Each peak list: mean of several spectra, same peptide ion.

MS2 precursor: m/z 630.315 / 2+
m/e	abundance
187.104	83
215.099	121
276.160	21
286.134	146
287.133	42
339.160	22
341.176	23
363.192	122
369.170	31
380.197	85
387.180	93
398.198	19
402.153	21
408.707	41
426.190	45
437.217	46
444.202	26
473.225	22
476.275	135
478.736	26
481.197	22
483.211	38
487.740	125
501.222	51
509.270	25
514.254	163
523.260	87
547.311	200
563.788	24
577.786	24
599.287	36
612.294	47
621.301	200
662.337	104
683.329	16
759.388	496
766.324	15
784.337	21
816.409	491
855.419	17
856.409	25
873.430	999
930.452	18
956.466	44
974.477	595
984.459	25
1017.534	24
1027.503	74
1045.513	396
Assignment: DVATGGPDALSTR
Posterior probability: 0.99
Mods: none; Chemical formula: C51H86N16O21; Calculated mass: 1258.6153 Da; Intensity explained: 95%; Cleavages seen: 10 of 12; Residues whose order the peaks leave open: D1-V2, T12-R13
Ions assigned: y_2 276.160, y_3 363.192, y_4 476.275, y_5 547.311, y_6 662.337, y_7 759.388, y_7 2+ 380.197, y_8 816.409, y_8 2+ 408.707, y_9 873.430, y_9 2+ 437.217, y_10 974.477, y_10 2+ 487.740, y_11 1045.513, y_11 2+ 523.260, b_2 215.099, b_3 286.134, b_4 387.180, b_5 444.202, b_6 501.222, b_9 784.337, b_11 984.459, y_9-H2O 855.419, y_9-NH3 856.409, y_10-H2O 956.466, y_10-H2O 2+ 478.736, y_11-H2O 1027.503, y_11-H2O 2+ 514.254, y_12-H2O 2+ 563.788, b_4-H2O 369.170, b_5-H2O 426.190, b_6-H2O 483.211, b_9-H2O 766.324, a_2 187.104, a_6 473.225, precursor-H2O 2+ 621.301, internal ATGG 287.133

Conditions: The sample originates from Zea mays. Fragmentation mode: CID.